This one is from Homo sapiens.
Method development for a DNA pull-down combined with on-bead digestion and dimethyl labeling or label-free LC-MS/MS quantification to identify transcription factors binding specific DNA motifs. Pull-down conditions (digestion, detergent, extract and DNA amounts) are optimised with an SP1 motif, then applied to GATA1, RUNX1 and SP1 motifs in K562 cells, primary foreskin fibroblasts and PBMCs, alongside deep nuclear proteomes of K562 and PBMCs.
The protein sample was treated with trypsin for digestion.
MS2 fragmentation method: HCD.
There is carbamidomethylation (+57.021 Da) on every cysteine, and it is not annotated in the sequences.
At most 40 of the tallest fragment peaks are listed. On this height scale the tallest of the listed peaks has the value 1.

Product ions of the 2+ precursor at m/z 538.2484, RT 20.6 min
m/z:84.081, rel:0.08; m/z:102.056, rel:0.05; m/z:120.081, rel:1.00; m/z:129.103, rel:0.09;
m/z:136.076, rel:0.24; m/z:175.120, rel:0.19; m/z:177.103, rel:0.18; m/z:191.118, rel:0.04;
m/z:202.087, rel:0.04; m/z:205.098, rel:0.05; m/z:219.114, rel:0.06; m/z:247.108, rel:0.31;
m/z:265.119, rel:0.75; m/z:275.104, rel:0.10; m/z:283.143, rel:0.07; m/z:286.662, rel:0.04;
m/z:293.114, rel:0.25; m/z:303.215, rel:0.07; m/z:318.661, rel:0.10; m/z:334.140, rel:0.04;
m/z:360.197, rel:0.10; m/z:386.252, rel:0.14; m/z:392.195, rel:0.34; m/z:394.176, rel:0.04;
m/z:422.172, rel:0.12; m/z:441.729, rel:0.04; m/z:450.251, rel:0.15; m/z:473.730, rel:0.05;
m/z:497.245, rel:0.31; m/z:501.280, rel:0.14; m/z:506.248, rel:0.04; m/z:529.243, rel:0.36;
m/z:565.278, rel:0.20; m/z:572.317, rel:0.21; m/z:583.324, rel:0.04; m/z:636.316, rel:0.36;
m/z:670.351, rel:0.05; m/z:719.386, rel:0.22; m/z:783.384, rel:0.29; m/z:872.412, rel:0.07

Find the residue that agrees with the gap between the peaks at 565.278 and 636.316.
Taking the difference yields 71.038, in agreement with alanine (A), residue mass 71.037.

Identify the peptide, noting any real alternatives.
  EYFADM[+15.9949]KR | 99%

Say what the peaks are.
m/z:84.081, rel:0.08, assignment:imm(K-NH3); m/z:102.056, rel:0.05, assignment:a1; m/z:120.081, rel:1.00, assignment:imm(F); m/z:129.103, rel:0.09, assignment:none;
m/z:136.076, rel:0.24, assignment:imm(Y); m/z:175.120, rel:0.19, assignment:y1; m/z:177.103, rel:0.18, assignment:none; m/z:191.118, rel:0.04, assignment:int. FA-CO;
m/z:202.087, rel:0.04, assignment:none; m/z:205.098, rel:0.05, assignment:none; m/z:219.114, rel:0.06, assignment:int. FA; m/z:247.108, rel:0.31, assignment:none;
m/z:265.119, rel:0.75, assignment:a2; m/z:275.104, rel:0.10, assignment:b2-H2O; m/z:283.143, rel:0.07, assignment:y4 2+; m/z:286.662, rel:0.04, assignment:y5-CH4SO 2+;
m/z:293.114, rel:0.25, assignment:b2; m/z:303.215, rel:0.07, assignment:y2; m/z:318.661, rel:0.10, assignment:y5 2+; m/z:334.140, rel:0.04, assignment:int. FAD;
m/z:360.197, rel:0.10, assignment:y6-CH4SO 2+; m/z:386.252, rel:0.14, assignment:y3-CH4SO; m/z:392.195, rel:0.34, assignment:y6 2+; m/z:394.176, rel:0.04, assignment:none;
m/z:422.172, rel:0.12, assignment:b3-H2O; m/z:441.729, rel:0.04, assignment:y7-CH4SO 2+; m/z:450.251, rel:0.15, assignment:y3; m/z:473.730, rel:0.05, assignment:y7 2+;
m/z:497.245, rel:0.31, assignment:none; m/z:501.280, rel:0.14, assignment:y4-CH4SO; m/z:506.248, rel:0.04, assignment:precursor-CH4SO 2+; m/z:529.243, rel:0.36, assignment:precursor-H2O 2+;
m/z:565.278, rel:0.20, assignment:y4; m/z:572.317, rel:0.21, assignment:y5-CH4SO; m/z:583.324, rel:0.04, assignment:none; m/z:636.316, rel:0.36, assignment:y5;
m/z:670.351, rel:0.05, assignment:none; m/z:719.386, rel:0.22, assignment:y6-CH4SO; m/z:783.384, rel:0.29, assignment:y6; m/z:872.412, rel:0.07, assignment:none

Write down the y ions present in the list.
y1, y2, y3, y4, y5, y6 and y7.

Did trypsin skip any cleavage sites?
Yes; the enzyme missed 1, after K7.